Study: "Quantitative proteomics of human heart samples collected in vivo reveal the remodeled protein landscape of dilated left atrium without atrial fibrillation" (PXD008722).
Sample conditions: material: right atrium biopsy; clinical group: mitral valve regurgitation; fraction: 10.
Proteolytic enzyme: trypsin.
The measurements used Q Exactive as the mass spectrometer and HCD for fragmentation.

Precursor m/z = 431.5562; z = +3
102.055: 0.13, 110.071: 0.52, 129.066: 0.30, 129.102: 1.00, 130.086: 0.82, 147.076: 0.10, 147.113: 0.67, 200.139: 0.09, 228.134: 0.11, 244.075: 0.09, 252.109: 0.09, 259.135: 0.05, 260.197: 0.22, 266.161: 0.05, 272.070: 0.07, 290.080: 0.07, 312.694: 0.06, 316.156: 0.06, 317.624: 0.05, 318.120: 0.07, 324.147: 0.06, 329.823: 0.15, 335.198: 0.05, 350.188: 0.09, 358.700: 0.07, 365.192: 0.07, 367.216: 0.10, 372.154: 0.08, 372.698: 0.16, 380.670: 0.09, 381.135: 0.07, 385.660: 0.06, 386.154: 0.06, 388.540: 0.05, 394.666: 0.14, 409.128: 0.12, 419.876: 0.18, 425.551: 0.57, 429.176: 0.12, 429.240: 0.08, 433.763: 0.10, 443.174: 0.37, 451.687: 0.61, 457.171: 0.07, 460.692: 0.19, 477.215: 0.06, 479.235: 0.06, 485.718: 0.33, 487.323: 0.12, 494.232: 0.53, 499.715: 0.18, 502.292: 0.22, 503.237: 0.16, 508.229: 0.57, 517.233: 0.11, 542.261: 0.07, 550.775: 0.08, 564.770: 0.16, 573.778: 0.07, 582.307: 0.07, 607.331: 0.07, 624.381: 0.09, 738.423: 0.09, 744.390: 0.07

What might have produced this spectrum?
EC[Carbamidomethyl]HKNHNILK
Match confidence: almost certain

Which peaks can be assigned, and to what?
{"y1 +K": 147.113, "y2 +L": 260.197, "y4 +NI": 487.323, "y5 +H": 624.381, "y5(2+)": 312.694, "y6 +N": 738.423, "y7(2+) +K": 433.763, "y8(2+) +H": 502.292, "y8(3+)": 335.198, "y9(2+) +C[Carbamidomethyl]": 582.307, "y9(3+)": 388.540, "b2 +EC[Carbamidomethyl]": 290.080, "b7(2+)": 460.692, "b8(2+) +I": 517.233, "b9(2+) +L": 573.778, "y1-H2O": 129.102, "y1-NH3": 130.086, "b2-H2O": 272.070, "b3-H2O": 409.128, "b6-H2O(2+)": 394.666, "b7-H2O(2+)": 451.687, "b8-H2O(2+)": 508.229, "b9-H2O(2+)": 564.770, "a1": 102.055, "prec-H2O(3+)": 425.551, "int. NI-CO": 200.139, "int. NI": 228.134, "int. NH": 252.109, "int. HK": 266.161, "int. HNI": 365.192, "int. NHNI": 479.235, "immonium H": 110.071}